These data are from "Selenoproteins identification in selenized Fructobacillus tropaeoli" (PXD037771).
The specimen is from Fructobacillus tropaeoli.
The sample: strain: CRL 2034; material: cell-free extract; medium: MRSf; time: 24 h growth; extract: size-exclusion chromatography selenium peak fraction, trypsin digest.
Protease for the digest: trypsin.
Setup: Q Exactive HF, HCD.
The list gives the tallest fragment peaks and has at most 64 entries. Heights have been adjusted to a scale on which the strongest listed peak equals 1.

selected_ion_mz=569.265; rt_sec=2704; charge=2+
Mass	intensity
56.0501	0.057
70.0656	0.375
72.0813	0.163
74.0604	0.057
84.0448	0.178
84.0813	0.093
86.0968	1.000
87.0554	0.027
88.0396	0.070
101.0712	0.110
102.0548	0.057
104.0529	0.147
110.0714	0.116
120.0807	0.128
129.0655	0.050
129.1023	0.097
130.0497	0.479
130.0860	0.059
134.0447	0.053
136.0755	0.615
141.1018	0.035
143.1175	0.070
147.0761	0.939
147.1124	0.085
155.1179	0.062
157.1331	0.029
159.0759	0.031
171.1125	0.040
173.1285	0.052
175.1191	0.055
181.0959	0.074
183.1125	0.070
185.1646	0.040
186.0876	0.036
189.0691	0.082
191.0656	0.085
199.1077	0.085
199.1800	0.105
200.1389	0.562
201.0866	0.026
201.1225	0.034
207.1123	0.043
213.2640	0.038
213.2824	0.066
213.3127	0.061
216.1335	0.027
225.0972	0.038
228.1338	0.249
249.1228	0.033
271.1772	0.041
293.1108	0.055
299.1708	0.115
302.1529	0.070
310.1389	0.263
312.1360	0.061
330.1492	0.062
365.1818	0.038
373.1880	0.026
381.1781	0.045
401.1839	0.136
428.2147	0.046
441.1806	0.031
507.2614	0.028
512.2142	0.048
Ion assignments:
y1 +Q: 147.0761
y2 +Y: 310.1389
y3 +A: 381.1781
y4 +M: 512.2142
b2 +NI: 228.1338
b3 +A: 299.1708
b4 +E: 428.2147
y1-H2O: 129.0655
y1-NH3: 130.0497
y2-NH3: 293.1108
a1: 87.0554
a2: 200.1389
a3: 271.1772
PT-CO internal: 171.1125
PT-H2O internal: 181.0959
PT internal: 199.1077
AE internal: 201.0866
PTM-H2O internal: 312.1360
PTM internal: 330.1492
PTMA internal: 401.1839
immonium P: 70.0656
immonium T: 74.0604
immonium E-H2O: 84.0448
immonium L/I: 86.0968
immonium Q: 101.0712
immonium E: 102.0548
immonium M: 104.0529
immonium Y: 136.0755
Best hit: NIAEPTMAYQ (prob. 0.99)
Modified residues: none; Molecular formula: C49H76N12O17S; Calculated mass: 1136.5172 Da; Bonds covered: 7 of 9; Measured neutral mass: 1136.515 Da; Specificity: one end was not made by the enzyme; Stretches of unproven order: N1-I2, P5-T6